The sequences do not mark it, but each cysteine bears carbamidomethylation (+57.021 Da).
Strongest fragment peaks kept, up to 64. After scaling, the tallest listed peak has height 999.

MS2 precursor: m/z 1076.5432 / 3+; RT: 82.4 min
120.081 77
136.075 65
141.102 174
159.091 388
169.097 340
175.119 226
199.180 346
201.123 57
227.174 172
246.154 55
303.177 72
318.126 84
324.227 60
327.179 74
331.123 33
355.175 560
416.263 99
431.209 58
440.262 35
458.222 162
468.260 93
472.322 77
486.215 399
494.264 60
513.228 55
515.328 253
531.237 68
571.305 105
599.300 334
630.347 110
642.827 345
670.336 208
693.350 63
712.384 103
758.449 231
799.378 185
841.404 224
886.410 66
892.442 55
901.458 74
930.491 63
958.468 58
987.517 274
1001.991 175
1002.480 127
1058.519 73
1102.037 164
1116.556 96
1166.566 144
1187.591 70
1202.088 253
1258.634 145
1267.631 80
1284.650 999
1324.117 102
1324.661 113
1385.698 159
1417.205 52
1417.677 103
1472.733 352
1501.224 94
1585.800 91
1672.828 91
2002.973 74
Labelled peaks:
141.102  internal PA-CO
159.091  W immonium
169.097  internal PA
175.119  y1
199.180  a2
201.123  internal SL
227.174  b2
303.177  y2
318.126  internal WM
324.227  b3
331.123  internal SDQ
355.175  internal PAW
416.263  y3
431.209  internal WML
458.222  internal DKDV
468.260  internal LPAW
486.215  internal PAWM
494.264  y9^2
515.328  y4
599.300  internal PAWML
630.347  y5
642.827  y12^2
670.336  internal PAWMLA
693.350  y13^2
712.384  b6
758.449  y6
892.442  y17-NH3^2
930.491  y8
958.468  y18^2
987.517  y9
1001.991  y19^2
1058.519  y20^2
1102.037  y21^2
1116.556  y10
1166.566  y22^2
1187.591  y11
1202.088  y23^2
1258.634  y24^2
1267.631  y12-NH3
1284.650  y12
1385.698  y13
1417.205  y26^2
1472.733  y14
1501.224  y28^2
1585.800  y15
1672.828  y16
2002.973  y19
Best match: ILPAWMLAESLSDQSLSTPAEGGDKDVIQR (very strong)
Modified residues: none
Monoisotopic mass: 3226.6180 Da
Error: -3.2 ppm
Bond coverage: 25 of 29
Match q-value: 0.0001
Source protein: Aprataxin and PNK-like factor (Aplf, Q9D842)
Species: Mus musculus

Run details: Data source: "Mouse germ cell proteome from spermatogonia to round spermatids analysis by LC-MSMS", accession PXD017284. Sample organism: Mus musculus. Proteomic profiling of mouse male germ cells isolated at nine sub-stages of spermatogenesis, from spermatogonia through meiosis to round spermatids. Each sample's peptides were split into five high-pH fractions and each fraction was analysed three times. The sample: material: male germ cells; fraction: fraction 3. Proteins were digested with trypsin. MS instrument: Q Exactive HF | fragmentation: HCD.